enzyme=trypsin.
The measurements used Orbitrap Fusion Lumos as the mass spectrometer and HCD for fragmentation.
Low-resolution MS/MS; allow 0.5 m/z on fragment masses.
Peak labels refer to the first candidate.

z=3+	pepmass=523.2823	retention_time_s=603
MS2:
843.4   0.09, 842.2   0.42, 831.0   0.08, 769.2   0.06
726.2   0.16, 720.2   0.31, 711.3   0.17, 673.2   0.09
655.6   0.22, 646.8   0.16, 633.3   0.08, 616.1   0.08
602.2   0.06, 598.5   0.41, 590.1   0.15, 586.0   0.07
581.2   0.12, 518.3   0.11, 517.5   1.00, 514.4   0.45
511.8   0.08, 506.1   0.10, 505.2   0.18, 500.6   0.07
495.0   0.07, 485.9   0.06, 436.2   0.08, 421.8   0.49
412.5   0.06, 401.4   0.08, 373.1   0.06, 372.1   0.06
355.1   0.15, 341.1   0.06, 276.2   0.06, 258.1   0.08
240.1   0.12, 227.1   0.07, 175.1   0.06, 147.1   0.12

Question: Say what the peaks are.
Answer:
147.1	y1 +K
276.2	y2 +E
616.1	y5 +NII
373.1	y6 2+ +E
842.2	y7 +P
421.8	y7 2+
485.9	y8 2+ +K
655.6	y11 2+ +NPE
720.2	y12 2+ +E
258.1	b2 +KE
726.2	b6
240.1	b2-H2O
581.2	b5-NH3 or b10-H2O 2+
590.1	b10 2+ or y10-H2O 2+
598.5	b5 or y10 2+
646.8	b11 2+ or y11-H2O 2+
711.3	b12 2+ or y12-H2O 2+
517.5	precursor-H2O 3+
843.4	y7 iso1

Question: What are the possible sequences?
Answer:
1) KENPEKPENIIEK | near certain

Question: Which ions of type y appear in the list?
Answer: y1, y2, y5, y6, y7, y8, y11 and y12.